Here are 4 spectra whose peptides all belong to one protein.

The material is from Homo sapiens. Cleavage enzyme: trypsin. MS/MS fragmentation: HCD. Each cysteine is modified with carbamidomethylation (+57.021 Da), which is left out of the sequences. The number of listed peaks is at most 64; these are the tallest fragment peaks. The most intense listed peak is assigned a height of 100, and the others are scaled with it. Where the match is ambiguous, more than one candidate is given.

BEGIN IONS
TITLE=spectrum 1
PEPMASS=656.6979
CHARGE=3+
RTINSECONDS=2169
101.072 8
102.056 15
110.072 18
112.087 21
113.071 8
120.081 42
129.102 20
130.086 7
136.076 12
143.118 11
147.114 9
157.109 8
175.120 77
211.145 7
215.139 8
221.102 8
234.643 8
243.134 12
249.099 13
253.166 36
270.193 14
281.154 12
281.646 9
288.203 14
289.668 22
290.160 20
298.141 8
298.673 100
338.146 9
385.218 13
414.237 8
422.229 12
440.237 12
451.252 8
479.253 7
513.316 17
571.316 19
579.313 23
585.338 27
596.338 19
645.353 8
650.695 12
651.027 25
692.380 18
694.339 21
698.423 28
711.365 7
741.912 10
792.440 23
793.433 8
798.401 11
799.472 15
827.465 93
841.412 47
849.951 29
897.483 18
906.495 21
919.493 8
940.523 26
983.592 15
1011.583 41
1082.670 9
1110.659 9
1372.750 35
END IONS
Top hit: LRDTVLELAVFDQHRR
How sure: 99%
Could also be: -
What each peak is:
101.072 imm Q
102.056 imm E
110.072 imm H
112.087 imm R-NH3
120.081 imm F
157.109 y1-H2O
175.120 y1
215.139 internal-LE-CO
234.643 y3++
243.134 internal-LE
253.166 b2-NH3
270.193 b2
290.160 y4-NH3++
298.673 y4++
385.218 b3
414.237 b7++
422.229 internal-QHR
451.252 y3-NH3
479.253 y7++
571.316 y9++
579.313 y4-NH3
585.338 b5
596.338 y4
650.695 precursor-H2O+++
651.027 precursor-NH3+++
692.380 y11++
694.339 y5-NH3
698.423 b6
711.365 y5
741.912 y12++
792.440 y13++
799.472 a7
827.465 b7
841.412 y6-NH3
849.951 y14++
897.483 b15++
919.493 y15-NH3++
983.592 a9
1011.583 b9
1110.659 b10
1372.750 b12

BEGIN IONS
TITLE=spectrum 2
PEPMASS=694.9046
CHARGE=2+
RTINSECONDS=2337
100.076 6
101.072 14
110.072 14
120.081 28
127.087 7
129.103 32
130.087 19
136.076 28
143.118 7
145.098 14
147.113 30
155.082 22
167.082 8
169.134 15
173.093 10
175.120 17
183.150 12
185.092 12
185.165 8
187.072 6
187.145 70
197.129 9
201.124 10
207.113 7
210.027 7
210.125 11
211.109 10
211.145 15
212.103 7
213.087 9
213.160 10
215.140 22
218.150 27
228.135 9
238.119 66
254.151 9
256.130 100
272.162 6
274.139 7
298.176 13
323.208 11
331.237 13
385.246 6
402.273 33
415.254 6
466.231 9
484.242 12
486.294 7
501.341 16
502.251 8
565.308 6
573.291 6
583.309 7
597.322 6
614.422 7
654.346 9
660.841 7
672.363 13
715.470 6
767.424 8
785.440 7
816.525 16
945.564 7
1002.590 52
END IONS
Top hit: ATTIGQ(deam)TTLVAIAK
How sure: 99%
Could also be: -
What each peak is:
129.103 y1-H2O
130.087 y1-NH3
145.098 a2
147.113 y1
155.082 b2-H2O
173.093 b2
201.124 y2-NH3
218.150 y2
254.151 internal-TIG-H2O
256.130 b3-H2O
272.162 internal-TIG
274.139 b3
331.237 y3
385.246 y4-NH3
402.273 y4
415.254 internal-TTLV
501.341 y5
573.291 b6
614.422 y6
715.470 y7
816.525 y8
945.564 y9
1002.590 y10

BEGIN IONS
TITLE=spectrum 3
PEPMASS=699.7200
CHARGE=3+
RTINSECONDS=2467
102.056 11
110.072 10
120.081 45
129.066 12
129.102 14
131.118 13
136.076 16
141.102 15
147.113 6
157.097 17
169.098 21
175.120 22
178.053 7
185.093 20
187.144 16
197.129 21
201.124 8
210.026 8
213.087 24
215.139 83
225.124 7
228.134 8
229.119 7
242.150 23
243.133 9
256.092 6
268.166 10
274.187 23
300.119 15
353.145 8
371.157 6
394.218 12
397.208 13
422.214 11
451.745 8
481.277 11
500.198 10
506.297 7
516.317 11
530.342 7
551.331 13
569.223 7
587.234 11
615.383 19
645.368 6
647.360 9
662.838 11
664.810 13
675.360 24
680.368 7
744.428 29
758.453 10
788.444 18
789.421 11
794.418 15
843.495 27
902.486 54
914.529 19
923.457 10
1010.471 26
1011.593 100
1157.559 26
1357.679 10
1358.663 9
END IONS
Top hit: IGNHPGVLNPSPAVEVLQ(deam)VR
How sure: 99%
Could also be: -
What each peak is:
102.056 imm E
110.072 imm H
175.120 y1
268.166 internal-PAV
274.187 y2
394.218 a4
397.208 internal-PAVE
422.214 b4
451.745 b9++
481.277 internal-PGVLN
506.297 y9++
516.317 y4
615.383 y5
647.360 a7
675.360 b7
744.428 y6
788.444 b8
843.495 y7
902.486 b9
914.529 y8
1011.593 y9
Probable second peptide in the scan: EIPDSAESLFSENETFRK, charge 3, m/z 700.34; its peaks: y1 147.113, b2 243.133, y4 551.331, y6 794.418, y7 923.457, y9 1157.559, y11 1357.679

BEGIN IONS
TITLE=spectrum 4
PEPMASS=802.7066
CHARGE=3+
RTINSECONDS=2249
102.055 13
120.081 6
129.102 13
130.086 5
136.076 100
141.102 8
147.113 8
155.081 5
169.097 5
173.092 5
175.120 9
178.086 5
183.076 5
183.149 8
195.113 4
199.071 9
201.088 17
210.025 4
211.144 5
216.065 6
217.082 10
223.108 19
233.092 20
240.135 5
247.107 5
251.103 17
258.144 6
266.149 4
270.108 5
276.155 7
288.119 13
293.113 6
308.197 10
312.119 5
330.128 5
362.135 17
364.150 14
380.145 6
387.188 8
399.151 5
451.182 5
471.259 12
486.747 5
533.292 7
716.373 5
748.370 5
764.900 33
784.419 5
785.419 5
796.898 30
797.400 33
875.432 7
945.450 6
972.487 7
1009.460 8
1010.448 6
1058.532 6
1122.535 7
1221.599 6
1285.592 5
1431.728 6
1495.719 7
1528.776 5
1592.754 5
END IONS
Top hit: YSEAEYAPPIYIAEM(ox)EKEEK
How sure: 99%
Could also be: -
What each peak is:
102.055 imm E
129.102 y1-H2O
130.086 y1-NH3
136.076 imm Y
141.102 internal-AP-CO
147.113 y1
169.097 internal-AP
173.092 internal-EA-CO
183.076 internal-EA-H2O
183.149 internal-PI-CO
195.113 internal-PP
199.071 internal-SE-H2O
201.088 internal-EA
211.144 internal-PI
217.082 internal-SE
223.108 a2
233.092 b2-H2O
251.103 b2
258.144 y2-H2O
266.149 internal-APP
270.108 internal-SEA-H2O
276.155 y2
288.119 internal-SEA
293.113 internal-EY
308.197 internal-PPI
312.119 internal-EAE-H2O
330.128 internal-EAE
362.135 b3-H2O
364.150 internal-AEY
380.145 b3
387.188 y3-H2O
451.182 b4
471.259 internal-PPIY
533.292 y4
716.373 y12-CH4SO++
748.370 y12++
764.900 y13-CH4SO++
796.898 y13++
797.400 y13++ M+1
945.450 y8-CH4SO
1009.460 y8
1058.532 y9-CH4SO
1122.535 y9
1221.599 y10-CH4SO
1285.592 y10
1431.728 y12-CH4SO

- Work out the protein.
  Nuclear pore membrane glycoprotein 210-like (NUP210L, Q5VU65).